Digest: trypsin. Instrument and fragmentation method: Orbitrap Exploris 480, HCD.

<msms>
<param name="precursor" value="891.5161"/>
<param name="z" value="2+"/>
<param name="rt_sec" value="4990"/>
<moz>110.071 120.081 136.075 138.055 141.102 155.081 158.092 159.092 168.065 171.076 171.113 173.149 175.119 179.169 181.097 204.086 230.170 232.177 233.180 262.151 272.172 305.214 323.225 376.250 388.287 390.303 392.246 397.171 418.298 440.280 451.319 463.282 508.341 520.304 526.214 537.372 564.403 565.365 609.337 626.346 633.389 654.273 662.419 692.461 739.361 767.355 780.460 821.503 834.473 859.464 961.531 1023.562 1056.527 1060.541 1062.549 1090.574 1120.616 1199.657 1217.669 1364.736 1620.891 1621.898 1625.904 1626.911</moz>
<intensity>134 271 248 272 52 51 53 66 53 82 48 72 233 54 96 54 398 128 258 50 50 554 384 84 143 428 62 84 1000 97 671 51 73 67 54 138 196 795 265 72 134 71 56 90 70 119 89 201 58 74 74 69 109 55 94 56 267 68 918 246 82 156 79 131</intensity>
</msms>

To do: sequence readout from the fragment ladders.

With m/z 891.5161 and charge 2+, the precursor has a neutral mass of 1781.018 Da.

Reading from the C-terminal end, the y series starts at water plus a proton (19.018):
y1 451.319: +432.301 = K(+304.21)
y2 564.403: +113.084 = L/I
y3 692.461: +128.058 = Q
y4 821.503: +129.042 = E
y6 1023.562: +202.059 = a mass that would fit A + M, or D + S
y7 1120.616: +97.054 = P
y8 1217.669: +97.053 = P
y9 1364.736: +147.067 = F
Intact peptide (MH+) less the final y ion: 417.29 = L/I with the terminal +304.21

With a proton (1.007) as the starting point, the b ladder from the N-terminus reads:
b1 418.298: +417.291 = L/I with the terminal +304.21
b2 565.365: +147.067 = F
b3 662.419: +97.054 = P
b? 961.531: +299.112 = an unread stretch
b? 1090.574: +129.043 = E
Gap between the last b ion and the whole peptide (MH+, less water): 673.44 = an unread stretch

Together the steps give [+304.2071]-LFPP<gap 202.059>EQLK[+304.2071], with each open stretch written as its mass. Any L could be I.

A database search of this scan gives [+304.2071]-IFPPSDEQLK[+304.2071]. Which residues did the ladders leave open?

202.059: SD, 202.059 by calculation
Total: 1781.022 Da calculated, 1781.018 Da from the precursor.

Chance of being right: 99%
Peaks accounted for:
| m/z | ion |
|---|---|
| 451.319 | y1 |
| 564.403 | y2 |
| 692.461 | y3 |
| 821.503 | y4 |
| 1023.562 | y6 |
| 1120.616 | y7 |
| 1217.669 | y8 |
| 609.337 | y8++ |
| 1364.736 | y9 |
| 418.298 | b1 |
| 565.365 | b2 |
| 662.419 | b3 |
| 961.531 | b6 |
| 1090.574 | b7 |
| 1199.657 | y8-H2O |
| 390.303 | a1 |
| 537.372 | a2 |
| 397.171 | int PPSD |
| 526.214 | int PPSDE |
| 654.273 | int PPSDEQ |
| 120.081 | imm F |
| 305.214 | tag ion |